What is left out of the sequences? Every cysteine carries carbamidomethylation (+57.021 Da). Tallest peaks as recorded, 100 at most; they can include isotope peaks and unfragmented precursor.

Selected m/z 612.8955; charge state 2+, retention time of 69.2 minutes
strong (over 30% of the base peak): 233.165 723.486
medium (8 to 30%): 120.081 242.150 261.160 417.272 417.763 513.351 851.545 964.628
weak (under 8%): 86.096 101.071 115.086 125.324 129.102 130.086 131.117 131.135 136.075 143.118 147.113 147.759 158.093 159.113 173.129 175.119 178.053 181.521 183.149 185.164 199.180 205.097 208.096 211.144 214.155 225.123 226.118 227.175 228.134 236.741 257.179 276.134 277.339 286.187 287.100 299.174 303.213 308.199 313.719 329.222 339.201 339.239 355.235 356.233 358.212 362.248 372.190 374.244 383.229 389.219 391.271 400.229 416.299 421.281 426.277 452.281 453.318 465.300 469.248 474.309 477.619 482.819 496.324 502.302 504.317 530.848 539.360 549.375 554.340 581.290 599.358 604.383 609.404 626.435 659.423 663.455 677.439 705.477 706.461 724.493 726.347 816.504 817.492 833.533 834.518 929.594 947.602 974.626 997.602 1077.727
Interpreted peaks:
- y_1+, 175.12
- y_2+, 303.21
- y_3+, 416.30
- y_4+, 513.35
- y_5+, 626.44
- y_5++, 313.72
- y_6+, 723.49
- y_6++, 362.25
- y_7+, 851.55
- y_7++, 426.28
- y_8+, 964.63
- y_8++, 482.82
- y_9++, 539.36
- b_2+, 261.16
- b_3+, 374.24
- b_4+, 502.30
- b_5+, 599.36
- y_1-NH3+, 158.09
- y_2-NH3+, 286.19
- y_4-NH3+, 496.32
- y_5-NH3+, 609.40
- y_6-NH3+, 706.46
- y_7-NH3+, 834.52
- y_7-NH3++, 417.76
- y_8-NH3+, 947.60
- y_8-NH3++, 474.31
- y_9-NH3++, 530.85
- b_3-H2O+, 356.23
- a_2+, 233.17
- precursor-NH3++, 604.38
- internal PL-CO, 183.15
- internal II-CO, 199.18
- internal PL, 211.14
- internal IQ-CO, 214.16
- internal QP, 226.12
- internal II, 227.18
- internal IQ, 242.15
- internal PLP, 308.20
- internal IQP, 339.20
- internal PLK, 339.24
- internal IIQ, 355.24
- internal PLPL, 421.28
- internal PLPLK, 549.38
- immonium L/I, 86.10
- immonium Q, 101.07
- immonium F, 120.08
- y_6+ 13C, 724.49
Peptide candidates:
* FIIQPLPLKR, probability 99%
Modifications: none | Formula: C60H101N15O12 | Mass error: +0.8 ppm | Explained intensity: 88% | Bond coverage: 9 of 9 | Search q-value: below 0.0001 | Species: Pisum sativum

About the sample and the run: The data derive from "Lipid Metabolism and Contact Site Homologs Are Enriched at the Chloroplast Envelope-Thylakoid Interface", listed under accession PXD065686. The sample under study is from Lathyrus oleraceus. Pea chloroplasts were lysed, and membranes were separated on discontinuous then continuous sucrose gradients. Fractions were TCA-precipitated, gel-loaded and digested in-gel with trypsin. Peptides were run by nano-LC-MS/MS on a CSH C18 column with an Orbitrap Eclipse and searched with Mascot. Sample details: material: chloroplast membrane fraction; extract: sucrose gradient membrane fraction, in-gel tryptic digest. Peptides were generated by digestion with trypsin. Instrument of acquisition: Orbitrap Eclipse.